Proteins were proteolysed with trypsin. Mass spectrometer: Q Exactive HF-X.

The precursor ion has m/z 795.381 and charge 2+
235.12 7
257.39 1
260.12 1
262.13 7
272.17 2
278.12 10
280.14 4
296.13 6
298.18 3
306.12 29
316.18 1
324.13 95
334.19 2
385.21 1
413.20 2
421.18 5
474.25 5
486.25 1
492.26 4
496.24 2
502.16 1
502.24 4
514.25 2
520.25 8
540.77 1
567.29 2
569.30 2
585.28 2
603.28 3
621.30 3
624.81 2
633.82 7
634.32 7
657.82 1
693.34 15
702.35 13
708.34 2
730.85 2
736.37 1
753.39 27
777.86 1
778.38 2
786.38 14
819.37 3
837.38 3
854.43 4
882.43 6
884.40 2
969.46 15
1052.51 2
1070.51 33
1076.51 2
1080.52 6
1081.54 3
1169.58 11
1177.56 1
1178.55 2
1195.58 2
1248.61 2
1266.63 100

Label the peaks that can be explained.
| m/z | ion |
|---|---|
| 413.20 | y4 |
| 569.30 | y5 |
| 753.39 | y7 |
| 882.43 | y8 |
| 969.46 | y9 |
| 1070.51 | y10 |
| 1169.58 | y11 |
| 1266.63 | y12 |
| 633.82 | y12^2 |
| 702.35 | y13^2 |
| 730.85 | y14^2 |
| 324.13 | b3 |
| 421.18 | b4 |
| 520.25 | b5 |
| 621.30 | b6 |
| 708.34 | b7 |
| 837.38 | b8 |
| 1177.56 | b11 |
| 736.37 | y7-17 |
| 1052.51 | y10-18 |
| 1248.61 | y12-18 |
| 624.81 | y12-18^2 |
| 693.34 | y13-18^2 |
| 306.12 | b3-18 |
| 502.24 | b5-18 |
| 603.28 | b6-18 |
| 819.37 | b8-18 |
| 296.13 | a3 |
| 786.38 | p-18^2 |
| 235.12 | internal-HP |
| 334.19 | internal-HPV |
| 385.21 | internal-PVTS |
| 514.25 | internal-PVTSE |
| 567.29 | internal-PSRPE |
| 634.32 | y12^2 iso1 |

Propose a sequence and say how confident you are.
EGHPVTSEPSRPEPA [99%]